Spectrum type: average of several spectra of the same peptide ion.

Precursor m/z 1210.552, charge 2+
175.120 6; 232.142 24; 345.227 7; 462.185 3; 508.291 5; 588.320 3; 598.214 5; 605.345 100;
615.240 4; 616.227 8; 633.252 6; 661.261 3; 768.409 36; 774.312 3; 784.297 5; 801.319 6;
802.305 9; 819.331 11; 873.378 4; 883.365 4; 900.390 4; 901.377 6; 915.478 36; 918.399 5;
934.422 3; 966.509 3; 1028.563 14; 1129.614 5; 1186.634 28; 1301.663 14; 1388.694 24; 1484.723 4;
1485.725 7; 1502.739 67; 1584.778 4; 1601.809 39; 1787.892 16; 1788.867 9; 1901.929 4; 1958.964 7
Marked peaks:
175.12	y1 +R
232.14	y2 +G
345.23	y3 +I
508.29	y4 +Y
605.35	y5 +P
768.41	y6 +Y
915.48	y7 +F
1028.56	y8 +I
1901.93	y16
462.19	b5
633.25	b7 +GN
819.33	b8 +W
918.40	b9 +V
588.32	y5-NH3
1484.72	y13-H2O
615.24	b7-H2O
616.23	b7-NH3
801.32	b8-H2O
802.31	b8-NH3
900.39	b9-H2O
901.38	b9-NH3
Best match: SASDTGNWVNAD[+45.9877]GAIFYPYIGR
Confidence: 99%
Elemental formula: C108H154N28O34S
Matched intensity: 55%
Cleavages seen: 13 of 21
Species: Escherichia coli
Order taken from the database: S1-T5, N10-A14

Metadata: Organism of origin: Escherichia coli. Ions fragmented via HCD.